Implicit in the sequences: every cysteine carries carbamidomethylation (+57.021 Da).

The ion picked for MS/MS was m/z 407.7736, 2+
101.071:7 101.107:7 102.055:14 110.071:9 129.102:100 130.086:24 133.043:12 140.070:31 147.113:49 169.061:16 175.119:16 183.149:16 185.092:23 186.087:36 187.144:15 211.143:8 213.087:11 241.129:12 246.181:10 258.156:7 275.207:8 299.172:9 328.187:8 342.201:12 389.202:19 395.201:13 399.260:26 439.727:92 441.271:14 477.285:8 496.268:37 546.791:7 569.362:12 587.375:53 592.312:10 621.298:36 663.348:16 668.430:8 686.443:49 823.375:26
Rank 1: KVVELVK
Probability correct: 99%
Modified residues: none
Monoisotopic mass: 813.5324 Da
Share of listed intensity explained: 44%
Bonds covered: 4 of 6
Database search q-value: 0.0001
Measured neutral mass: 813.533 Da
Order not fixed by the main ion series: V3-L5
Peak assignments:
| m/z | ion |
|---|---|
| 101.107 | a1 |
| 102.055 | immonium E |
| 129.102 | y1-H2O |
| 130.086 | y1-NH3 |
| 147.113 | y1 |
| 211.143 | b2-NH3 |
| 246.181 | y2 |
| 328.187 | internal VVE |
| 342.201 | internal VEL |
| 399.260 | parent-NH3 2+ |
| 441.271 | internal VVEL |
| 569.362 | b5 |
| 587.375 | y5 |
| 668.430 | b6 |
| 686.443 | y6 |

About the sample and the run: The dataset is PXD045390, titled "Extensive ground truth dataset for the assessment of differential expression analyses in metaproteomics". The protease used was trypsin. Instrument and fragmentation method: Orbitrap Exploris 480, HCD.